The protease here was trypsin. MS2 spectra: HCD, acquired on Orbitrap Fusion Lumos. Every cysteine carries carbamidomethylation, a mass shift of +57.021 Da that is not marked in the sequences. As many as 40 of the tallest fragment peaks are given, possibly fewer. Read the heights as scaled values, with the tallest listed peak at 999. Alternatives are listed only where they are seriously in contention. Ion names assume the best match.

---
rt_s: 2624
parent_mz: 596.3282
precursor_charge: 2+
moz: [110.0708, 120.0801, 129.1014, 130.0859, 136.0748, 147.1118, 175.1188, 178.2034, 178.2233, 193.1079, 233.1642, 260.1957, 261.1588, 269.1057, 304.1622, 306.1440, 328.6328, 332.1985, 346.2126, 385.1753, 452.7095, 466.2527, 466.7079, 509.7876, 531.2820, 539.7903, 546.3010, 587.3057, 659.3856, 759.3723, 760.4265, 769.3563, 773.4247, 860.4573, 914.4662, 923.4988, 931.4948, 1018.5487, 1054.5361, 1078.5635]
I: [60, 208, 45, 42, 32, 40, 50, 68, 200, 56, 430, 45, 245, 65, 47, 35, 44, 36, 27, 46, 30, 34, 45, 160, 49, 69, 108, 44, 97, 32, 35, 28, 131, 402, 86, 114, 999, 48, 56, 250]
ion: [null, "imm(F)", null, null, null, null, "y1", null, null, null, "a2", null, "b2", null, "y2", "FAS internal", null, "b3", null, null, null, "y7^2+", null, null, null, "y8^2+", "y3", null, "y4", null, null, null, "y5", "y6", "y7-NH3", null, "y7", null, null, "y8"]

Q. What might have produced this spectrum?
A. IFASNLK[+114.0429]ER [0.99]

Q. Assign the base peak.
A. m/z 931.4948 is assigned as y7, that is, the last 7 residues (ASNLKER), charge 1+.

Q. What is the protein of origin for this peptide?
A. Bystin (BYSL, Q13895), residues 236 to 244.

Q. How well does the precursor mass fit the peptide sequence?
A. We calculate m/z 596.3277, so the error is +0.9 ppm.